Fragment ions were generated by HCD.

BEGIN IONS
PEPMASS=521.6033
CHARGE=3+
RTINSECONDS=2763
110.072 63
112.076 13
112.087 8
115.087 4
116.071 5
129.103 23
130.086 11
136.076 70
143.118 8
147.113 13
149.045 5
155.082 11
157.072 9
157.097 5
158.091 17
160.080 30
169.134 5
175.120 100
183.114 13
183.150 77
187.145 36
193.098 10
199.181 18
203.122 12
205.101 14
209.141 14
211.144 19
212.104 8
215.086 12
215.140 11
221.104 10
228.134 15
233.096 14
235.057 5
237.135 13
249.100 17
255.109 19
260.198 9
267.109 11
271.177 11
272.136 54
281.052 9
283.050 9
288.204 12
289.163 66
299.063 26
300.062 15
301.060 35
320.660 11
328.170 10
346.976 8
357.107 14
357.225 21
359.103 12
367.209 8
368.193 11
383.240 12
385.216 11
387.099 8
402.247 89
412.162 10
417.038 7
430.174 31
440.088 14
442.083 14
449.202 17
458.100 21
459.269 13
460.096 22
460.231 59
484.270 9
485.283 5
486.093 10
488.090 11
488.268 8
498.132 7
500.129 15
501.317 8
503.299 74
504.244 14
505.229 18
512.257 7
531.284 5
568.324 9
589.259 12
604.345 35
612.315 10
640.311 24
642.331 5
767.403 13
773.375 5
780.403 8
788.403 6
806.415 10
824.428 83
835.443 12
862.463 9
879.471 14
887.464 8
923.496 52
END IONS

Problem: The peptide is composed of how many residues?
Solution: Number of residues: 13.

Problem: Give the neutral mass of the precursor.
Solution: 1561.788 Da [(m/z − 1.00728) × 3].

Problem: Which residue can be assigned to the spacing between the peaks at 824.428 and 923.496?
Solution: With a residue mass of 99.068, valine (V) matches the gap of 99.068.

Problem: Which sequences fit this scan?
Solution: PIYEHVGYTTLNR, confident, 99%

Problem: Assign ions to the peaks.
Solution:
110.07: Imm-H
112.09: Imm-R-NH3
129.10: internal-VG-CO
136.08: Imm-Y
157.10: internal-VG
158.09: y(1)-NH3
175.12: y(1)
183.15: a(2)
187.15: internal-TL-CO
209.14: internal-HV-CO
211.14: b(2)
215.14: internal-TL
228.13: internal-LN
237.14: internal-HV
249.10: internal-EH-H2O
267.11: internal-EH
272.14: y(2)-NH3
289.16: y(2)
320.66: b(5) 2+
385.22: y(3)-NH3
402.25: y(3)
412.16: internal-YEH-H2O
430.17: internal-YEH
485.28: y(4)-H2O
503.30: y(4)
604.35: y(5)
612.32: a(5)
640.31: b(5)
767.40: y(6)
806.42: y(7)-H2O
824.43: y(7)
923.50: y(8)